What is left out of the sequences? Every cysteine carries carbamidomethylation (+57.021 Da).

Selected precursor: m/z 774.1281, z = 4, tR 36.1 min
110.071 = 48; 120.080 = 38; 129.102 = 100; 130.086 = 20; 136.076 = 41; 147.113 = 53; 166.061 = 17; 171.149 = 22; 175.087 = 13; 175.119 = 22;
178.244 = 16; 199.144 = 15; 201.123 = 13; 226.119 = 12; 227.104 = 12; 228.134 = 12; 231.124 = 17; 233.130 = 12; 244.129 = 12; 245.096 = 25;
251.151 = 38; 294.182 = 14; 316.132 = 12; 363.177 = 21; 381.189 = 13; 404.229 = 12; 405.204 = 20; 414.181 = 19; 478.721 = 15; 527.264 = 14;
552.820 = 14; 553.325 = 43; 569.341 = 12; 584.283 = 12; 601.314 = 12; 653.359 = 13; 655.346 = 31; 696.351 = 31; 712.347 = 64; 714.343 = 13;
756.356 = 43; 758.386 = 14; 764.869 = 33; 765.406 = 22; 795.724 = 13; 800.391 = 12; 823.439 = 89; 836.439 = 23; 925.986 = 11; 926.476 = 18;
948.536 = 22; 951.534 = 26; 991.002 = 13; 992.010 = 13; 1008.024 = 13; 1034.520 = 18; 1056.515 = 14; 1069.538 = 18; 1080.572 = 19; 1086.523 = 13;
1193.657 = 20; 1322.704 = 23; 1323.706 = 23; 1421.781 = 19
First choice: IHM[+31.9898]LGQPM[+15.9949]ASETQEAVELEKPAPYTFK - high
Modified residues: dioxidation on M3 and oxidation on M8; Elemental formula: C136H213N33O45S2; Calculated mass: 3092.4835 Da; Share of listed intensity explained: 56%; Bonds covered: 17 of 26; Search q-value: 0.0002; Residues whose order the peaks leave open: I1-H2, A9-E11, T12-A15, P21-A22, P23-T25
Matched peaks: [(147.113, "y1"), (294.182, "y2"), (655.346, "y5"), (823.439, "y7"), (951.534, "y8"), (1080.572, "y9"), (1193.657, "y10"), (1322.704, "y11"), (1421.781, "y12"), (925.986, "y16^2"), (1069.538, "y19^2"), (251.151, "b2"), (414.181, "b3"), (527.264, "b4"), (584.283, "b5"), (712.347, "b6"), (405.204, "b7^2"), (478.721, "b8^2"), (129.102, "y1-H2O"), (130.086, "y1-NH3"), (226.119, "internal QP"), (245.096, "internal PM[+15.9949]"), (316.132, "internal PM[+15.9949]A"), (110.071, "immonium H"), (120.080, "immonium F"), (136.076, "immonium Y"), (1323.706, "y11 isotope")]

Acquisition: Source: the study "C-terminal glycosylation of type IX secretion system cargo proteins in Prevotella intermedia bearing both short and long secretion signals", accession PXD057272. The sample is from Prevotella intermedia ATCC 25611 = DSM 20706. Sample conditions: strain: ATCC 25611; medium: brain-heart infusion and tryptic soy broth with hemin, vitamin K and cysteine; time: 24 h growth. Peptides were generated by digestion with trypsin. MS/MS acquired on Orbitrap Fusion Lumos.